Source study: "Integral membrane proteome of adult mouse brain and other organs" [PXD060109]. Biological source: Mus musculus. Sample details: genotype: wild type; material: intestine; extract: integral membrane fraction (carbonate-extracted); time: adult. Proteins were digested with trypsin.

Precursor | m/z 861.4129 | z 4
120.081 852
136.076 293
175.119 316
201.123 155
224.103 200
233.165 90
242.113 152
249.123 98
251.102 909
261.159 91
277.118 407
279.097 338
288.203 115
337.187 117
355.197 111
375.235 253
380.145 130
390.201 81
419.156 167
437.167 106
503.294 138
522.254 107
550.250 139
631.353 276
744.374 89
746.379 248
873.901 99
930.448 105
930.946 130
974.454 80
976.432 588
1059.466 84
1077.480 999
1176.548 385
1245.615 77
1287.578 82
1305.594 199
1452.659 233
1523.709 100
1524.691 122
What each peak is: y1 +R 175.119, y2 +L 288.203, y3 +S 375.235, y4 +Q 503.294, y5 +Q 631.353, y6 +D 746.379, y8 +DD 976.432, y9 +T 1077.480, y10 +V 1176.548, y11 +E 1305.594, b2 +DY 279.097, b3 +T 380.145, b4 +G 437.167, b5 +L 550.250, b12 1452.659, b13 +A 1523.709, y9-H2O 1059.466, y11-H2O 1287.578, b4-H2O 419.156, b16-H2O++ 873.901, b17-H2O++ 930.448, a2 251.102, a5 522.254, internal-LS 201.123, internal-PGS-H2O 224.103, internal-LF-CO 233.165, internal-PGS 242.113, internal-FE-CO 249.123, internal-LF 261.159, internal-FE 277.118, internal-PGSL 355.197, internal-IFE 390.201, immonium F 120.081, immonium Y 136.076, b17-H2O++ isotope 930.946
Best match: DYTGLFFC[Propionamide]HPLSAPGSLIFEVTDDDQQSLR (0.65)